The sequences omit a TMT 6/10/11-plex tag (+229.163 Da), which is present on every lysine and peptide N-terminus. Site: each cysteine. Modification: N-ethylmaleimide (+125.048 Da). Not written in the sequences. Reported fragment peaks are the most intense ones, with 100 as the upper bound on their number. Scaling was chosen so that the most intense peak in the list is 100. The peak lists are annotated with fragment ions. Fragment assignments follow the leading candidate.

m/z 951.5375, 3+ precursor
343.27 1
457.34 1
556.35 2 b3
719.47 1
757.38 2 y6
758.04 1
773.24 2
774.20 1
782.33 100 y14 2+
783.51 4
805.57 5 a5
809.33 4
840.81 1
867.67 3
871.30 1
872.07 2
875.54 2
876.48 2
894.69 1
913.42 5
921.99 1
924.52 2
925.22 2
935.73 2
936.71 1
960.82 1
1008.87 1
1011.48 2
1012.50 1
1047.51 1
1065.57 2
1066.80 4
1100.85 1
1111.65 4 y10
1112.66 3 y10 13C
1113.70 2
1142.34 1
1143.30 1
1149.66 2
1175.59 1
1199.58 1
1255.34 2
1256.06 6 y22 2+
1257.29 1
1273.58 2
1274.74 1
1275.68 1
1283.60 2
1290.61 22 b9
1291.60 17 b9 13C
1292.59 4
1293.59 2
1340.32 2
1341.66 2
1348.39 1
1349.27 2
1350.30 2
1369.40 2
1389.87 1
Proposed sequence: INVYNDLNDPVVRPLGSENLLLR
Conf.: 90%
Mods: only the fixed ones
Elemental formula: C124[13C]4H211N34[15N]O38
Intensity explained: 64%
Backbone bonds with an ion: 5 of 22
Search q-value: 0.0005
Residues whose order the peaks leave open: N2-V3, Y4-D9, P10-R13, P14-S17, E18-R23

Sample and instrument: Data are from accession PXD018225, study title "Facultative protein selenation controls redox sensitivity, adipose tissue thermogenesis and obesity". This one is from Mus musculus. Digestion of the proteins employed trypsin. Instrument and fragmentation method: LTQ Orbitrap Velos, CID. Fragments were measured at unit resolution, so match them within 0.5 m/z.